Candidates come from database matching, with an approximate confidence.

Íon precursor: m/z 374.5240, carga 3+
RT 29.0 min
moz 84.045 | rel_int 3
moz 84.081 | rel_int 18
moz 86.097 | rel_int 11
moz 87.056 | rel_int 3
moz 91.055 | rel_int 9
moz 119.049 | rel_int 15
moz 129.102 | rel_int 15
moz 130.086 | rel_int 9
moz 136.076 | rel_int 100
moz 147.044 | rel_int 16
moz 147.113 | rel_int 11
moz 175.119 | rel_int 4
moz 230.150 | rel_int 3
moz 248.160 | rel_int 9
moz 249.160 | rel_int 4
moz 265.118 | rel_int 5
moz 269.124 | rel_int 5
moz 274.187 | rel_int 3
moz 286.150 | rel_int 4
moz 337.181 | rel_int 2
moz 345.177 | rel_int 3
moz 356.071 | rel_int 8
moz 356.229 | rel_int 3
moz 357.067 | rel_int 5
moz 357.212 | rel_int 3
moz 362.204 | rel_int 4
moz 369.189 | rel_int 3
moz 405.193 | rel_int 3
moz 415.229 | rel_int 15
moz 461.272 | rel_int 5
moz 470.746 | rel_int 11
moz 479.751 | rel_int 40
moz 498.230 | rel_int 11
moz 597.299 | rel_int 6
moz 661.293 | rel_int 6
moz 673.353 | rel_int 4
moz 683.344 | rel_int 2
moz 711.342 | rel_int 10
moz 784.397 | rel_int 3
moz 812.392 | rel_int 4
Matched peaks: 84.045 = imm E-18, 84.081 = imm K-17, 87.056 = imm N, 129.102 = y1-18, 130.086 = y1-17, 136.076 = imm Y, 147.113 = y1, 230.150 = y2-18, 248.160 = y2, 265.118 = a2, 286.150 = int. ER, 337.181 = y6^2, 345.177 = y3-17, 362.204 = y3, 369.189 = int. RPD, 415.229 = y7^2, 461.272 = y4, 470.746 = y8-18^2, 479.751 = y8^2, 498.230 = int. ERPD, 661.293 = b5, 673.353 = y6
Best match: YERPDVNTK (0.99)
Modifications: none
Calculated monoisotopic mass: 1120.5513 Da
Precursor mass error: -1.0 ppm
Intensity explained: 71%
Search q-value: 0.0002
Species: Segatella baroniae
Residues whose order the peaks leave open: P4-D5

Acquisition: The origin of the sample is Segatella baroniae B14. Sample details: strain: B14; material: cells; medium: M2-B. Proteins were subjected to digestion with trypsin. Note that the data were acquired on Q Exactive HF with HCD fragmentation.